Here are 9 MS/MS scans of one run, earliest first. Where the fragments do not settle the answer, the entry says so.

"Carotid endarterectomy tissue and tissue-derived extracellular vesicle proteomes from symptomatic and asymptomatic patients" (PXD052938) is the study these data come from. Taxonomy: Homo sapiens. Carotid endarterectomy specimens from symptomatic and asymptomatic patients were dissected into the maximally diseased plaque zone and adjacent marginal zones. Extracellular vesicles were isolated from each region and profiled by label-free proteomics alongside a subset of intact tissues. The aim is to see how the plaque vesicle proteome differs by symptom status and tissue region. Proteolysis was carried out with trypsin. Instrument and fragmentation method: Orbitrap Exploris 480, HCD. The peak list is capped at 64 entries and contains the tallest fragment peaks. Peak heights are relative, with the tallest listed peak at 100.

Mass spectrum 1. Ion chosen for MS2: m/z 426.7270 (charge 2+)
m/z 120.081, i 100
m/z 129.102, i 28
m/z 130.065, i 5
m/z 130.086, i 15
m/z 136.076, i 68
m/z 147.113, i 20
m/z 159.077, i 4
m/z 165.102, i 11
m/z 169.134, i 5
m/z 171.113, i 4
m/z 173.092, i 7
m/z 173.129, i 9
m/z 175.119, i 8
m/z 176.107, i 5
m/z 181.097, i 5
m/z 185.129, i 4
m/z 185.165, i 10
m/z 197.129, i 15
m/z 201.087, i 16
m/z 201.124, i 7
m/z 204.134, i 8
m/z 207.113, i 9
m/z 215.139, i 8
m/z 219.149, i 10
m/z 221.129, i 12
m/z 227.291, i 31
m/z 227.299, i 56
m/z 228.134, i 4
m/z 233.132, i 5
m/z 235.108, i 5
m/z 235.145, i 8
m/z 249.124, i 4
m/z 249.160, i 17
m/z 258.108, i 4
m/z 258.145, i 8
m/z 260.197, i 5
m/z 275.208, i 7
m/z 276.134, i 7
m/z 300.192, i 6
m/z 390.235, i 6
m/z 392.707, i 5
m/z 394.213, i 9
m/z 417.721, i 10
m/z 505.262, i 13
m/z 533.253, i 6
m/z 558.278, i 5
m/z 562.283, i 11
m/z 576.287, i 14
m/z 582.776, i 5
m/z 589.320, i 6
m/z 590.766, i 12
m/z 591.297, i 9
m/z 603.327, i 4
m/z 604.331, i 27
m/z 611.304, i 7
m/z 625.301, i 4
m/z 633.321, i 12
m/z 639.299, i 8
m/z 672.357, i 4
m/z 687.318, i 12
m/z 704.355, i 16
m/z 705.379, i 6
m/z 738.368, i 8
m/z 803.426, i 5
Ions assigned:
ion	m/z
y1+	147.113
y2+	204.134
y5+	505.262
y6+	604.331
y7+	705.379
b2+	249.124
y1-H2O+	129.102
y1-NH3+	130.086
a2+	221.129
prec-H2O++	417.721
AEG internal	258.108
F immonium	120.081
Likeliest peptide: FTVTAEGK (prob. 85%) / anything else (prob. 15%)
Measured neutral mass: 851.439 Da
Cleavage: one end was not made by the enzyme

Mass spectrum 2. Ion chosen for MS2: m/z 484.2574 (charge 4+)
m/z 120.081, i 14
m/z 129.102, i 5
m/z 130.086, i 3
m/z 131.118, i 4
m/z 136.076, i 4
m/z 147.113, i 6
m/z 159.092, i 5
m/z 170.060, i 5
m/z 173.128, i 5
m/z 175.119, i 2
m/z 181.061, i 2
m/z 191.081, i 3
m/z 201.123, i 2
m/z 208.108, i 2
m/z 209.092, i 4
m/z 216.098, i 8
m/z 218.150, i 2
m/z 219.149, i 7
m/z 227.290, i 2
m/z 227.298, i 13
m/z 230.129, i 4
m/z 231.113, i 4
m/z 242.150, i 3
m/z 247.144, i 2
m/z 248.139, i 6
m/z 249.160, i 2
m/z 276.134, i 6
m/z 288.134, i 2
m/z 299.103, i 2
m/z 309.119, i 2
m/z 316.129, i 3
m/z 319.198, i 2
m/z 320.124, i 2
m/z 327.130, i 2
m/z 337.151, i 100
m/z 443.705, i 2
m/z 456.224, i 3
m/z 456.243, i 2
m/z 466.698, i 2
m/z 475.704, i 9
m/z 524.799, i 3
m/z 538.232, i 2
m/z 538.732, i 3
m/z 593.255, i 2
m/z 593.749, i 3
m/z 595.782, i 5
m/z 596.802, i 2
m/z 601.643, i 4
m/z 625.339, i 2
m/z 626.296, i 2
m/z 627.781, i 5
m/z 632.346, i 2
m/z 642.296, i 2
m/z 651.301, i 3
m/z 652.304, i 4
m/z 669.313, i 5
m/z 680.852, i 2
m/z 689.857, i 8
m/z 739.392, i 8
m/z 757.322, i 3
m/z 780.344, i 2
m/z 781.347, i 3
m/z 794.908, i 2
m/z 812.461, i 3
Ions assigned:
ion	m/z
y1+	147.113
y2+	218.150
y3+	319.198
y8+	812.461
y10++	524.799
y12++	632.346
y13++	689.857
y14++	739.392
b2+	242.150
y1-H2O+	129.102
y1-NH3+	130.086
y2-NH3+	201.123
y13-H2O++	680.852
y15-NH3++	794.908
Likeliest peptide: IQSQVDSQHVGHSVLTAK (prob. 90%)
Measured neutral mass: 1933.000 Da
Cleavage: one end was not made by the enzyme

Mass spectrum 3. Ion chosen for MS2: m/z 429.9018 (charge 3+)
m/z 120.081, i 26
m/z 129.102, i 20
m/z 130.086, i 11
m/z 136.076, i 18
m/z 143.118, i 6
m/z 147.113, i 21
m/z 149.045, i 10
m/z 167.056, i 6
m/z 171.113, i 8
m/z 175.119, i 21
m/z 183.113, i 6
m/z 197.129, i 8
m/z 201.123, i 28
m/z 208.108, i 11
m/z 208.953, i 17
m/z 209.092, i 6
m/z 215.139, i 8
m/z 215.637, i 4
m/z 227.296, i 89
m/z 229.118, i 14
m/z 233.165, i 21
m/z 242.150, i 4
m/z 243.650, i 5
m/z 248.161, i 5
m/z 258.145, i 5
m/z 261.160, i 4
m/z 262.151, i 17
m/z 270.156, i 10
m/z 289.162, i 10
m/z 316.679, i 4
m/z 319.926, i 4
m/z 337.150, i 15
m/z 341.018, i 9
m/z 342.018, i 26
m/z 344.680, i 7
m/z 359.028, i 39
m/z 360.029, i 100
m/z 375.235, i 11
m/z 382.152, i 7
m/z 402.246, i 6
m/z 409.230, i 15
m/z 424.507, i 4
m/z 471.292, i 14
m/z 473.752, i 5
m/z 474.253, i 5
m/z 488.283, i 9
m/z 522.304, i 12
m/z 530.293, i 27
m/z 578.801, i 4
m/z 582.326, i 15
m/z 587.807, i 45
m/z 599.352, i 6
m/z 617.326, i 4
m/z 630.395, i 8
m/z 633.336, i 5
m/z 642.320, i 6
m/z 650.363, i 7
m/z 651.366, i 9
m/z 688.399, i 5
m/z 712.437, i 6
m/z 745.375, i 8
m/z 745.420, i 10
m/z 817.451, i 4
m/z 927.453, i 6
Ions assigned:
ion	m/z
y1+	147.113
y2+	248.161
y7+	817.451
y7++	409.230
y8++	473.752
y9++	530.293
y10++	587.807
b2+	229.118
y1-H2O+	129.102
y1-NH3+	130.086
y10-H2O++	578.801
a2+	201.123
y8++ iso1	474.253
Likeliest peptide: IDLEN[Deamidated]RQVATK (prob. 60%) / IDLENRQ[Deamidated]VATK (prob. 35%)
Localization is not certain.
Measured neutral mass: 1286.684 Da

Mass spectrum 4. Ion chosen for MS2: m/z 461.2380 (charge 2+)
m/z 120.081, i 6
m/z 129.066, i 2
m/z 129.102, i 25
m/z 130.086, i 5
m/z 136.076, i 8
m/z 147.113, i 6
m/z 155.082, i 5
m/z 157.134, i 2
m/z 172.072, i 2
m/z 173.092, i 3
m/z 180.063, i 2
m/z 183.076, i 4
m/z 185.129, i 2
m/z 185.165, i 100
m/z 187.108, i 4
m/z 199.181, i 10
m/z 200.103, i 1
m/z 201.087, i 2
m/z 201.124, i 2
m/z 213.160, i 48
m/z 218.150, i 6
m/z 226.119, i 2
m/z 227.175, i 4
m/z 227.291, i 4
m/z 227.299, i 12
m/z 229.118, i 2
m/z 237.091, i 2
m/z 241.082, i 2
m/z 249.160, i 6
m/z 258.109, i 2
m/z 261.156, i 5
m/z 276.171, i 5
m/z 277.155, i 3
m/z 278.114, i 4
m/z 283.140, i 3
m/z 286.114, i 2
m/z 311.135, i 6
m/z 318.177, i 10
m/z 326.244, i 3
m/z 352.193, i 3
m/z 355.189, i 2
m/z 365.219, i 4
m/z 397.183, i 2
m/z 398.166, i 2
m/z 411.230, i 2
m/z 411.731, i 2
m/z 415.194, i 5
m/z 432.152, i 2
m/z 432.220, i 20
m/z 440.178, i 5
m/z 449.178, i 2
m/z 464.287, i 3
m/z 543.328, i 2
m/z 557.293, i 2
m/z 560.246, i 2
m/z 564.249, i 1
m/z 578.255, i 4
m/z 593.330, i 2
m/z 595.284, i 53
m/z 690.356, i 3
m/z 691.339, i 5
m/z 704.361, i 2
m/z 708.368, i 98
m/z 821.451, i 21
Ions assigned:
ion	m/z
y2+	218.150
y3+	365.219
y4+	464.287
y5+	593.330
b2+	201.087
y2-NH3+	201.124
y6-NH3+	704.361
y6-H2O++	352.193
b2-H2O+	183.076
b3-H2O+	311.135
b4-H2O+	440.178
a2+	173.092
F immonium	120.081
Likeliest peptide: EAQEVFKA (prob. 90%)
Measured neutral mass: 920.461 Da
Cleavage: one end was not made by the enzyme

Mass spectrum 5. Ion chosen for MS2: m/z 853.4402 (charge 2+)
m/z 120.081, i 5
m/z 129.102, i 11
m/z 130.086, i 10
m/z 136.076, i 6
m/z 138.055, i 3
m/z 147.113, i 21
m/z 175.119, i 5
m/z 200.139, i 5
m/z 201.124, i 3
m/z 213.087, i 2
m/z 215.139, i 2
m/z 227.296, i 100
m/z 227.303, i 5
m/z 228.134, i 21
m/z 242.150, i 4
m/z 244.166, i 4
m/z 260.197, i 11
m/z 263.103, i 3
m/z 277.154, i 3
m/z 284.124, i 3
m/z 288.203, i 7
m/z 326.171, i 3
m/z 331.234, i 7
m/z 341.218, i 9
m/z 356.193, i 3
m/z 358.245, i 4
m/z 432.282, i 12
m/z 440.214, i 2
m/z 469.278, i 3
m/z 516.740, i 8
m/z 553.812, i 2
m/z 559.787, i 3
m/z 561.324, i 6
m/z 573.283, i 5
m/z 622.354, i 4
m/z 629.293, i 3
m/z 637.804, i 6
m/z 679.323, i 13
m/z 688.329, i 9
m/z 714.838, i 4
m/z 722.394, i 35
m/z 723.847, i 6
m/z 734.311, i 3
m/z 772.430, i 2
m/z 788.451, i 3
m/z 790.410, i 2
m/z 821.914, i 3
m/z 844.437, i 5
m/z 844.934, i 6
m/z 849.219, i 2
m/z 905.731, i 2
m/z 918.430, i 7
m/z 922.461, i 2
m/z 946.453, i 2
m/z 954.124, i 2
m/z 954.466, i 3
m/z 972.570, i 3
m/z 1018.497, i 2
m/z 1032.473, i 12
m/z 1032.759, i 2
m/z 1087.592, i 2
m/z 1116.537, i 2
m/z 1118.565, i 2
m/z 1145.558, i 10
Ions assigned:
ion	m/z
y1+	147.113
y2+	260.197
y3+	331.234
y4+	432.282
y5+	561.324
y7+	788.451
y9+	972.570
y10+	1087.592
y11++	622.354
y13++	722.394
b2+	263.103
b6+	734.311
b8+	918.430
b9+	1032.473
b9++	516.740
b10+	1145.558
b10++	573.283
b11++	637.804
b12++	688.329
b13++	723.847
y1-H2O+	129.102
y1-NH3+	130.086
b11-NH3++	629.293
b12-H2O++	679.323
b13-H2O++	714.838
prec-H2O++	844.437
prec-NH3++	844.934
LN-CO internal	200.139
LN internal	228.134
LNI internal	341.218
F immonium	120.081
Likeliest peptide: FDAERDALNIETAIK (prob. 99%)
Measured neutral mass: 1704.866 Da
Cleavage: one end was not made by the enzyme

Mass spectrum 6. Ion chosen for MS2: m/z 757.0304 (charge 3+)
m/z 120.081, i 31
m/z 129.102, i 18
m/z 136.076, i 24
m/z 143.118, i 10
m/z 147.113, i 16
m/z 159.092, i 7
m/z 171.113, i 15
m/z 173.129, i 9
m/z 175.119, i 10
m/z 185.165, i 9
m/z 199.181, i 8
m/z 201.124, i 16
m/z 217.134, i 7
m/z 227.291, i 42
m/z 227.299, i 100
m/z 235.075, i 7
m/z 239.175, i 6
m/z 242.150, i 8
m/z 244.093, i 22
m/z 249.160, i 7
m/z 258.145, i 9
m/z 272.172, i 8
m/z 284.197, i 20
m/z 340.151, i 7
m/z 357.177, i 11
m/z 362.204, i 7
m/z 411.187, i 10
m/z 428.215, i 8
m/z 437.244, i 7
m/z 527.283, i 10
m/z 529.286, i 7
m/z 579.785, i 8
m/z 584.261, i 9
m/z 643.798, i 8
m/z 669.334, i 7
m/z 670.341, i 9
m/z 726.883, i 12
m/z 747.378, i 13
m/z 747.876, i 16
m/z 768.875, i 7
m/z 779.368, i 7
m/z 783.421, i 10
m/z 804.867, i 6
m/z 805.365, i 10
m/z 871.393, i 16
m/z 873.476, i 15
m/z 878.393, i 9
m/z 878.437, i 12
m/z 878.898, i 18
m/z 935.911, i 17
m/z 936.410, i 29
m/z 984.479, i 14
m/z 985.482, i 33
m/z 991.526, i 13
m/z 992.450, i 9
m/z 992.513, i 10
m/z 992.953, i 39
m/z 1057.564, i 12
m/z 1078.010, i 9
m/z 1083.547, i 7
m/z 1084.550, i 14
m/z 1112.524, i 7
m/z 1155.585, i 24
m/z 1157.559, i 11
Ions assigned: nothing assigned
Likeliest peptide: unknown
Measured neutral mass: 2268.069 Da

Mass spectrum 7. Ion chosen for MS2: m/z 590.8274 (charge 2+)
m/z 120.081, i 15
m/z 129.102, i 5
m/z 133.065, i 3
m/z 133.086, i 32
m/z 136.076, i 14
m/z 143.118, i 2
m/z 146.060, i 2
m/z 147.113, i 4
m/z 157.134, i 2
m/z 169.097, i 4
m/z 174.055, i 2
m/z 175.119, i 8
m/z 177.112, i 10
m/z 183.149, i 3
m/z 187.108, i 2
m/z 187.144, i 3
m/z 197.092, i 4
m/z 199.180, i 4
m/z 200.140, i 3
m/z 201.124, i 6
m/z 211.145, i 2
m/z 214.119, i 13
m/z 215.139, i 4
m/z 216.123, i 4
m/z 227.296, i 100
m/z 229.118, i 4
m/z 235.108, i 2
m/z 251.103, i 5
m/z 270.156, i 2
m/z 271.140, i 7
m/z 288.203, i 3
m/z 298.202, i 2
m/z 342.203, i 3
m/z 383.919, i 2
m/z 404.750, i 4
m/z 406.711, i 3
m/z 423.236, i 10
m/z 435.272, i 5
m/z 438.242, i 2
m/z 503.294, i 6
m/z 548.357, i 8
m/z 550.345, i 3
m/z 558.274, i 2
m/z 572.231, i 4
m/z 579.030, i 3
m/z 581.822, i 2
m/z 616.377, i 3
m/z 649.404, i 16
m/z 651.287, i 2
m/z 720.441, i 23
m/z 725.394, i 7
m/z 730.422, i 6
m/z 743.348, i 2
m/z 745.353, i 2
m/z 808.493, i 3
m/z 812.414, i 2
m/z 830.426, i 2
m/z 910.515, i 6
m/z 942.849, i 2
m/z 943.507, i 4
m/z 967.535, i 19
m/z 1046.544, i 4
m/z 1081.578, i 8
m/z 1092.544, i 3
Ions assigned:
ion	m/z
y1+	175.119
y2+	288.203
y3+	435.272
y4+	548.357
y5+	649.404
y6+	720.441
y7+	910.515
y8+	967.535
y9+	1081.578
b2+	214.119
b3+	271.140
b2-NH3+	197.092
prec-H2O++	581.822
F immonium	120.081
Likeliest peptide: VNGW[Trp->Kynurenin]ATLFLR (prob. 90%)
Measured neutral mass: 1179.640 Da

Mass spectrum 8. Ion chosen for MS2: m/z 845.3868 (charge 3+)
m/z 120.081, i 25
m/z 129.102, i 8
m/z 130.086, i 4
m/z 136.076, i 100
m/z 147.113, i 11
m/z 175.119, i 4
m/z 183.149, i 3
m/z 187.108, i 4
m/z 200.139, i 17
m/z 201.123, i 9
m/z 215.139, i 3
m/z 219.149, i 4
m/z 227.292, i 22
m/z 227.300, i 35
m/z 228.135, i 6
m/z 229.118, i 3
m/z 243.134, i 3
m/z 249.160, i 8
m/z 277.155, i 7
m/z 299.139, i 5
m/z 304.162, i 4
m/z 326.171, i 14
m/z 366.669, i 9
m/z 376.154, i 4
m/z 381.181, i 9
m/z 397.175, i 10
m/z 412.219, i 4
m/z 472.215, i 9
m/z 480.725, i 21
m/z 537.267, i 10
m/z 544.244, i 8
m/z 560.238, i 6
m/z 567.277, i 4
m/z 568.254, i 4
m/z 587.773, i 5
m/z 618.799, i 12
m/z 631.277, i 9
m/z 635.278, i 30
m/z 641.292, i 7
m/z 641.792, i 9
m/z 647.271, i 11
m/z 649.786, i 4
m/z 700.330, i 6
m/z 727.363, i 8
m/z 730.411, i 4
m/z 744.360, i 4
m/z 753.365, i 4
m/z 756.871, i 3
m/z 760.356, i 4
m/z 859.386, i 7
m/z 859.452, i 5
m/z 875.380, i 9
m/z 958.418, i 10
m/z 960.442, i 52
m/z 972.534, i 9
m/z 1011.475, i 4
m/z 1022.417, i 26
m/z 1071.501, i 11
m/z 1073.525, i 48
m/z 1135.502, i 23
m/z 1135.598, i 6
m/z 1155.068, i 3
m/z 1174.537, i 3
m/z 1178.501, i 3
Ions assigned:
ion	m/z
y1+	147.113
y3+	397.175
y4+	560.238
y5+	647.271
y6+	760.356
y7+	875.380
y8+	1022.417
y9+	1135.502
y9++	568.254
y10++	649.786
b4+	472.215
b5+	635.278
b6++	366.669
b8+	960.442
b8++	480.725
b9+	1073.525
b9++	537.267
b10++	618.799
b11++	700.330
b12++	756.871
y1-H2O+	129.102
y1-NH3+	130.086
y8-CH4SO+	958.418
y9-CH4SO+	1071.501
LS internal	201.123
ID internal	229.118
LY-CO internal	249.160
LY internal	277.155
PID internal	326.171
LM[Oxidation]D internal	376.154
Y immonium	136.076
Likeliest peptide: RAEDYPIDLYYLM[Oxidation]DLSYSM[Dioxidation]K (prob. 90%)
Measured neutral mass: 2533.139 Da

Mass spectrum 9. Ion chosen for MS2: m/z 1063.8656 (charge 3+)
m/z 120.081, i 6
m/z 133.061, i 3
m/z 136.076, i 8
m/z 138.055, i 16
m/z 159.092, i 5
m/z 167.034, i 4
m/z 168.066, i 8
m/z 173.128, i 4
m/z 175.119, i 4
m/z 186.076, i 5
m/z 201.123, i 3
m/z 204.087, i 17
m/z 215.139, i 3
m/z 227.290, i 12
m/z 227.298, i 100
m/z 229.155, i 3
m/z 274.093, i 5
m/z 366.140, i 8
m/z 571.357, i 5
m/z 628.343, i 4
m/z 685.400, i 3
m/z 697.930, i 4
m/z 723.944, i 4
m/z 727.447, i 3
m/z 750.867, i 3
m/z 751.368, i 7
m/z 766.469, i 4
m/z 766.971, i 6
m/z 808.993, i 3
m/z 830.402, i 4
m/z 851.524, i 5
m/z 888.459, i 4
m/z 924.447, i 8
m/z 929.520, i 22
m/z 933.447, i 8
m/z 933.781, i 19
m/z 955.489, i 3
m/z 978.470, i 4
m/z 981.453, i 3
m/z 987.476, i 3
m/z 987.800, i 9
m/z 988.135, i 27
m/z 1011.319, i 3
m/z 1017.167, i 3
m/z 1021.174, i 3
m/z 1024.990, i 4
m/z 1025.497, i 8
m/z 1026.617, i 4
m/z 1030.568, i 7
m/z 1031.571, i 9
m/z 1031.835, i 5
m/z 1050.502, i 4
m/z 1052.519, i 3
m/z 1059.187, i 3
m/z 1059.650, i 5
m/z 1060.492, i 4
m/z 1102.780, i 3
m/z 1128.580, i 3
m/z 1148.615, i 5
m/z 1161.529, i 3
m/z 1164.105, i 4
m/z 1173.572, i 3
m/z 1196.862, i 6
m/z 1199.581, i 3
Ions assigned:
ion	m/z
y1+	175.119
y5+	571.357
y6+	685.400
y8+	929.520
y9+	1030.568
b6+	628.343
b8+	830.402
b10+	1060.492
b11+	1173.572
b14++	750.867
b19++	987.476
b19-H2O++	978.470
F immonium	120.081
W immonium	159.092
y9+ iso1	1031.571
Likeliest peptide: DRSGVISDTELQQALSN[Deamidated]GTWTPFNPVTVR (prob. 80%) / DRSGVISDTELQQ[Deamidated]ALSNGTWTPFNPVTVR (prob. 5%) / anything else (prob. 15%)
Localization is not certain.
Measured neutral mass: 3188.575 Da